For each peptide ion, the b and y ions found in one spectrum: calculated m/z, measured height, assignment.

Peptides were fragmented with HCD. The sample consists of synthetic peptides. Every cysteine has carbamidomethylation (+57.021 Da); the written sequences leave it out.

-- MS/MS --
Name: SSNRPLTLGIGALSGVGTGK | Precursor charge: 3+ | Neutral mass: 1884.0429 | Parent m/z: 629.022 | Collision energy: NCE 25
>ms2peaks
[204.1343 600] = y2+;
[305.1819 700] = y3+;
[359.7083 700] = y8++;
[362.2034 1400] = y4+;
[378.7036 400] = b7++;
[395.2269 100] = y9++;
[423.7376 400] = y10++;
[435.2456 800] = b8++;
[445.2154 500] = b4+;
[461.2718 700] = y5+;
[463.7563 3799] = b9++;
[480.2797 600] = y11++;
[508.7904 300] = y12++;
[518.2933 4900] = y6+;
[520.2984 2700] = b10++;
[548.8091 4199] = b11++;
[565.3324 300] = y13++;
[584.3276 4700] = b12++;
[605.3253 8301] = y7+;
[640.8697 1500] = b13++;
[655.3522 500] = b6+;
[684.3857 1300] = b14++;
[712.8964 200] = b15++;
[718.4094 4700] = y8+;
[720.9247 100] = y16++;
[756.3999 1200] = b7+;
[762.4307 100] = b16++;
[789.4465 2700] = y9+;
[790.9414 100] = b17++;
[841.4652 200] = b18++;
[846.4680 10000] = y10+;
[855.9967 100] = y18++;
[869.4839 1700] = b8+;
[926.5054 6499] = b9+;
[959.5520 600] = y11+;
[1016.5735 1400] = y12+;
[1039.5895 1500] = b10+;
[1096.6110 600] = b11+;
[1167.6481 1400] = b12+

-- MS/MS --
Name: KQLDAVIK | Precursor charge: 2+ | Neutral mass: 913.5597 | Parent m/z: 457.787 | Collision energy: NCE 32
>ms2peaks
[147.1128 10000] = y1+;
[257.1608 1091] = b2+;
[260.1969 6368] = y2+;
[359.2653 1091] = y3+;
[370.2449 909] = b3+;
[384.7343 909] = b7++;
[430.3024 3275] = y4+;
[485.2718 1455] = b4+;
[545.3293 2183] = y5+;
[556.3090 2911] = b5+;
[655.3774 6909] = b6+;
[658.4134 8002] = y6+;
[768.4614 2911] = b7+;
[786.4720 6909] = y7+

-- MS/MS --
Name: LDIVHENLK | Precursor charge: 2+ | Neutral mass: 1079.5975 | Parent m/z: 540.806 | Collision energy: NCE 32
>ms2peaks
[147.1128 2300] = y1+;
[229.1183 5400] = b2+;
[260.1969 600] = y2+;
[320.6743 3101] = y5++;
[342.2024 3601] = b3+;
[370.2085 2800] = y6++;
[374.2398 2100] = y3+;
[411.2112 100] = b7++;
[426.7505 3799] = y7++;
[441.2708 300] = b4+;
[484.2640 4399] = y8++;
[503.2824 3301] = y4+;
[578.3297 600] = b5+;
[640.3413 10000] = y5+;
[707.3723 700] = b6+;
[739.4097 6001] = y6+;
[821.4152 1600] = b7+;
[852.4938 2300] = y7+;
[934.4993 500] = b8+;
[967.5208 2300] = y8+

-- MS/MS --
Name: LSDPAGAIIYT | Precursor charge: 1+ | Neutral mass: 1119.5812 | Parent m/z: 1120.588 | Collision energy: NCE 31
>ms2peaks
[283.1288 500] = y2+;
[316.1503 600] = b3+;
[413.2031 200] = b4+;
[484.2402 500] = b5+;
[541.2617 700] = b6+;
[612.2988 10000] = b7+;
[725.3828 7500] = b8+;
[805.4454 300] = y8+;
[838.4669 1600] = b9+;
[1001.5302 200] = b10+

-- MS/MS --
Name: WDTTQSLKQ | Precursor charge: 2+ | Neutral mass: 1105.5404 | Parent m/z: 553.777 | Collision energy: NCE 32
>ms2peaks
[147.0764 10000] = y1+;
[275.1714 8442] = y2+;
[302.1135 5112] = b2+;
[388.2554 2000] = y3+;
[403.1612 1333] = b3+;
[475.2875 3333] = y4+;
[603.3461 2000] = y5+;
[704.3937 3555] = y6+;
[805.4414 6001] = y7+;
[920.4683 7778] = y8+

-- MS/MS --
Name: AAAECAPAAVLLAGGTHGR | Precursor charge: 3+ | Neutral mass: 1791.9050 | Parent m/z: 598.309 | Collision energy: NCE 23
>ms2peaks
[143.0815 1899] = b2+;
[214.1186 1801] = b3+;
[232.1404 100] = y2+;
[328.1672 200] = y7++;
[343.1612 1400] = b4+;
[384.7092 300] = y8++;
[441.2512 200] = y9++;
[470.2470 100] = y4+;
[503.1919 900] = b5+;
[526.3040 100] = y11++;
[527.2685 1600] = y5+;
[574.2290 700] = b6+;
[584.2899 1801] = y6+;
[610.3489 6802] = y13++;
[645.8675 5000] = y14++;
[655.3270 1500] = y7+;
[725.8828 10000] = y15++;
[768.4111 800] = y8+;
[781.3932 700] = b17++;
[790.4041 4700] = y16++;
[813.3560 200] = b9+;
[825.9227 3999] = y17++;
[881.4952 600] = y9+;
[912.4244 500] = b10+;
[980.5636 100] = y10+;
[1025.5084 400] = b11+;
[1219.6906 300] = y13+

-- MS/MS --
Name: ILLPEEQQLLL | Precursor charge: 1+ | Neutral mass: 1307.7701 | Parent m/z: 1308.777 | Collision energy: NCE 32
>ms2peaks
[227.1754 5107] = b2+;
[245.1860 425] = y2+;
[340.2595 1702] = b3+;
[437.3122 425] = b4+;
[486.3286 425] = y4+;
[695.3974 1702] = b6+;
[823.4560 1915] = b7+;
[951.5146 10000] = b8+;
[969.5251 2766] = y8+;
[1064.5986 2979] = b9+;
[1082.6093 425] = y9+;
[1177.6827 425] = b10+

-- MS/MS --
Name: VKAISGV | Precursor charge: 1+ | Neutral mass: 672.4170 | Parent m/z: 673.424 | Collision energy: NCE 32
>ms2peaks
[118.0863 889] = y1+;
[175.1077 889] = y2+;
[228.1707 10000] = b2+;
[262.1397 7334] = y3+;
[299.2078 8887] = b3+;
[375.2238 2222] = y4+;
[412.2918 7334] = b4+;
[446.2609 2888] = y5+;
[499.3239 4221] = b5+;
[556.3453 2666] = b6+;
[574.3559 5112] = y6+

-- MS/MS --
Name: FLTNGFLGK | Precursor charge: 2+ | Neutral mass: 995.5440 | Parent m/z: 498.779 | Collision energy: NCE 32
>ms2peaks
[147.1128 400] = y1+;
[204.1343 1801] = y2+;
[261.1598 2300] = b2+;
[317.2183 1899] = y3+;
[318.1792 300] = y6++;
[362.2074 300] = b3+;
[464.2867 500] = y4+;
[521.3082 2500] = y5+;
[533.2719 400] = b5+;
[635.3511 2000] = y6+;
[736.3988 10000] = y7+;
[849.4828 1500] = y8+

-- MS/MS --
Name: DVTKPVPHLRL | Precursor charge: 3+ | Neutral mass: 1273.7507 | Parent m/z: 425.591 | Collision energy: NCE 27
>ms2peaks
[132.1019 600] = y1+;
[215.1026 3899] = b2+;
[269.6766 600] = y4++;
[288.2030 800] = y2+;
[316.1503 700] = b3+;
[318.2030 8701] = y5++;
[320.6869 100] = b6++;
[367.7372 200] = y6++;
[369.2133 200] = b7++;
[401.2871 3501] = y3+;
[416.2636 7598] = y7++;
[437.7427 500] = b8++;
[444.2453 200] = b4+;
[480.3111 4099] = y8++;
[530.8349 10000] = y9++;
[538.3460 4199] = y4+;
[541.2980 600] = b5+;
[580.3691 300] = y10++;
[635.3987 8101] = y5+;
[640.3665 2400] = b6+;
[734.4672 400] = y6+;
[737.4192 400] = b7+;
[831.5200 9199] = y7+

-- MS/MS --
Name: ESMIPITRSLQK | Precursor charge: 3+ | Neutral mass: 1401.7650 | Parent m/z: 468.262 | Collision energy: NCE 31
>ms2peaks
[147.1128 600] = y1+;
[217.0819 100] = b2+;
[423.2638 200] = y7++;
[471.7902 10000] = y8++;
[528.3322 700] = y9++;
[593.8525 100] = y10++;
[637.3685 100] = y11++;
[732.4363 1100] = y6+;
[845.5203 500] = y7+;
[942.5731 700] = y8+

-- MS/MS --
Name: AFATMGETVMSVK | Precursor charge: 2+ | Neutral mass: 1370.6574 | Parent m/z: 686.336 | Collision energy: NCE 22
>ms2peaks
[147.1128 700] = y1+;
[219.1128 4600] = b2+;
[246.1812 400] = y2+;
[290.1499 2900] = b3+;
[333.2133 1400] = y3+;
[391.1976 2300] = b4+;
[464.2537 1100] = y4+;
[491.2408 600] = y9++;
[522.2381 1400] = b5+;
[541.7646 900] = y10++;
[563.3221 500] = y5+;
[577.2832 2100] = y11++;
[579.2595 300] = b6+;
[650.8174 700] = y12++;
[664.3698 1300] = y6+;
[708.3021 300] = b7+;
[793.4124 1200] = y7+;
[809.3498 200] = b8+;
[850.4339 10000] = y8+;
[908.4182 300] = b9+;
[981.4744 5200] = y9+;
[1039.4587 300] = b10+;
[1082.5221 5098] = y10+;
[1126.4907 100] = b11+;
[1153.5592 4900] = y11+

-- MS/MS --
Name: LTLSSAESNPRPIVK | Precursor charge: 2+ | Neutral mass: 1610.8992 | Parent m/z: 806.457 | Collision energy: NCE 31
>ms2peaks
[147.1128 3000] = y1+;
[215.1390 6001] = b2+;
[246.1812 2000] = y2+;
[415.2551 1000] = b4+;
[456.3181 3000] = y4+;
[599.3329 2000] = y11++;
[642.8489 5000] = y12++;
[699.3910 8999] = y13++;
[709.4719 8999] = y6+;
[749.9149 5000] = y14++;
[823.5148 3999] = y7+;
[910.5469 7002] = y8+;
[1039.5895 7002] = y9+;
[1110.6266 6001] = y10+;
[1156.5957 3000] = b11+;
[1197.6586 7002] = y11+;
[1284.6907 10000] = y12+;
[1397.7747 3000] = y13+;
[1465.8009 2000] = b14+

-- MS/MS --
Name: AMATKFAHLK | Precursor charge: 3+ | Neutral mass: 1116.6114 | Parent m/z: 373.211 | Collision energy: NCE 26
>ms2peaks
[147.1128 2400] = y1+;
[203.0849 2400] = b2+;
[260.1969 1700] = y2+;
[308.1843 200] = y5++;
[372.2318 2600] = y6++;
[397.2558 1200] = y3+;
[422.7556 3501] = y7++;
[458.2742 10000] = y8++;
[468.2929 2100] = y4+;
[486.2602 200] = b9++;
[503.2646 200] = b5+;
[523.7944 4399] = y9++;
[615.3613 7300] = y5+;
[743.4563 3101] = y6+;
[844.5040 1200] = y7+;
[915.5411 700] = y8+